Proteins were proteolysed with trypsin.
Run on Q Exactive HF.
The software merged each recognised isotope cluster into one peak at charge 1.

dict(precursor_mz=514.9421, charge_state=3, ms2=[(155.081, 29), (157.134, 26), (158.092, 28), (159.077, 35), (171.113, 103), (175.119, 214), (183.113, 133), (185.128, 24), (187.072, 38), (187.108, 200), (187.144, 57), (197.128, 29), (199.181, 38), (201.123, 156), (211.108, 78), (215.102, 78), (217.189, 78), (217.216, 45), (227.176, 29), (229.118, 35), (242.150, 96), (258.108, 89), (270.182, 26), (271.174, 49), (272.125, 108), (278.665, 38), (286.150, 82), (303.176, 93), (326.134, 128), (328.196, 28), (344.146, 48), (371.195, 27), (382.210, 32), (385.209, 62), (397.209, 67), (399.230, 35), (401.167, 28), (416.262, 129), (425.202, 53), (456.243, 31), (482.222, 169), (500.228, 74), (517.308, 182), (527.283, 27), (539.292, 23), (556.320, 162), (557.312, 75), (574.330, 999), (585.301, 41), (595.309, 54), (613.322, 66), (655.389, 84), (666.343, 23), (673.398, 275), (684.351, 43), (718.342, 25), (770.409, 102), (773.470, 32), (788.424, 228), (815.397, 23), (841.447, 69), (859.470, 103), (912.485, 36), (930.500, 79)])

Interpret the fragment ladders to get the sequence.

Since the precursor at m/z 514.9421 has charge 3+, its neutral mass is 1541.804 Da.

y ions: C-terminus first, starting mass water plus a proton (19.018):
y1 175.119: +156.101 = R
y2 303.176: +128.057 = Q
y3 416.262: +113.086 = L/I
y4 517.308: +101.046 = T
y5 574.330: +57.022 = G
y6 673.398: +99.068 = V
y7 788.424: +115.026 = D
y8 859.470: +71.046 = A
y9 930.500: +71.030 = A
From the last y ion to the intact peptide (MH+): 612.31 = a stretch of undetermined residues

b ions, from the N-terminus, starting at a proton (1.007):
b2 229.118: +228.111 = a gap consistent with D + L/I, or E + V, or M + P
b3 344.146: +115.028 = D
b? 500.228: +156.082 = a gap consistent with R, or G + V
b? 613.322: +113.094 = L/I
b? 684.351: +71.029 = A

What the steps support is (228.111 Da)D(156.082 Da)LAADVGTLQR; they leave the rest open. Each L may be isoleucine.

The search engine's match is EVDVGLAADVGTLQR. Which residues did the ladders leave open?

EV weighs 228.111, for the gap of 228.111.
VG weighs 156.090, for the gap of 156.082.
Calculated mass 1541.805 Da; observed 1541.804 Da.

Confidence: very strong
Explained peaks: y5+ (574.330), y6+ (673.398), y7+ (788.424), y1+ (175.119), internal VD-CO (187.108), y4+ (517.308), b5-H2O+ (482.222), y5-H2O+ (556.320), a2+ (201.123), y3+ (416.262), b3-H2O+ (326.134), internal DVG (272.125), y8+ (859.470), internal GL (171.113), y7-H2O+ (770.409), internal LQ (242.150), y2+ (303.176), internal AAD (258.108), y6-H2O+ (655.389), y2-NH3+ (286.150), y9+ (930.500), internal VD (215.102), b2-H2O+ (211.108), b5+ (500.228), y8-H2O+ (841.447), b6+ (613.322), internal DVGL (385.209), b6-H2O+ (595.309), b4-H2O+ (425.202), b3+ (344.146), b7+ (684.351), internal AD (187.072), y5-H2O++ (278.665), y9-H2O+ (912.485), internal GT (159.077), b2+ (229.118), y3-NH3+ (399.230), y6-H2O++ (328.196), y1-NH3+ (158.092), internal VDVG (371.195), internal VGL (270.182), internal LA-CO (157.134), internal LA (185.128), b7-H2O+ (666.343)